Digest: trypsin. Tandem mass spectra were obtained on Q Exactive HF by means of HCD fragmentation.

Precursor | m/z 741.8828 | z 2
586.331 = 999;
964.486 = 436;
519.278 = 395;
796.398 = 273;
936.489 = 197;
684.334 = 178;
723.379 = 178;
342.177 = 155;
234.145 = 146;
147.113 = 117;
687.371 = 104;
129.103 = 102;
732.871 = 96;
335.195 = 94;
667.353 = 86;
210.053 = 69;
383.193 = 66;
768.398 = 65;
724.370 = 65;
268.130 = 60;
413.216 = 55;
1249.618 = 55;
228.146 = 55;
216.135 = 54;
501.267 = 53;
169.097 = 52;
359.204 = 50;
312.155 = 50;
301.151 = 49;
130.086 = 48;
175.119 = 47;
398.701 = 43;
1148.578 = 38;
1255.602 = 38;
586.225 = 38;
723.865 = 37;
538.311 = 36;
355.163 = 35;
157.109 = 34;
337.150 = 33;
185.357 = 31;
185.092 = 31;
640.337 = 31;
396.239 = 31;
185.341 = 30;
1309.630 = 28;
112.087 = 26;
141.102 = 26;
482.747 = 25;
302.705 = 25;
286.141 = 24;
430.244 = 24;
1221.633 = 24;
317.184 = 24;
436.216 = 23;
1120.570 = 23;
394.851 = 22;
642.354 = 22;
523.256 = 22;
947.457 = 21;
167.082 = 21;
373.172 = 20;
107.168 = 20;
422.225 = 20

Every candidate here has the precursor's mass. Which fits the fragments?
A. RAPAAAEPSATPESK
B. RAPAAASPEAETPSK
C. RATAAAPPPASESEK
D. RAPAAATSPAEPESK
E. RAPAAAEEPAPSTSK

E, which is RAPAAAEEPAPSTSK. b and y ions that find a matching peak: 9 for A, 7 for B, 4 for C, 8 for D and 16 for E.

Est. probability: 99%
Explained peaks:
m/z 112.087: imm. R-NH3
m/z 129.103: y1-H2O
m/z 130.086: y1-NH3
m/z 141.102: int AP-CO
m/z 147.113: y1
m/z 167.082: int PS-H2O
m/z 169.097: int AP
m/z 185.092: int PS
m/z 216.135: y2-H2O
m/z 228.146: b2
m/z 234.145: y2
m/z 268.130: int PST-H2O
m/z 286.141: int PST
m/z 317.184: y3-H2O
m/z 335.195: y3
m/z 373.172: int PSTS
m/z 396.239: b4
m/z 398.701: b8 2+
m/z 422.225: y4
m/z 482.747: b10 2+
m/z 501.267: y5-H2O
m/z 519.278: y5
m/z 538.311: b6
m/z 667.353: b7
m/z 687.371: y7
m/z 732.871: precursor-H2O 2+
m/z 768.398: a8
m/z 796.398: b8
m/z 936.489: a10
m/z 947.457: b10-NH3
m/z 964.486: b10
m/z 1120.570: a12
m/z 1148.578: b12
m/z 1249.618: b13
m/z 1309.630: y14-NH3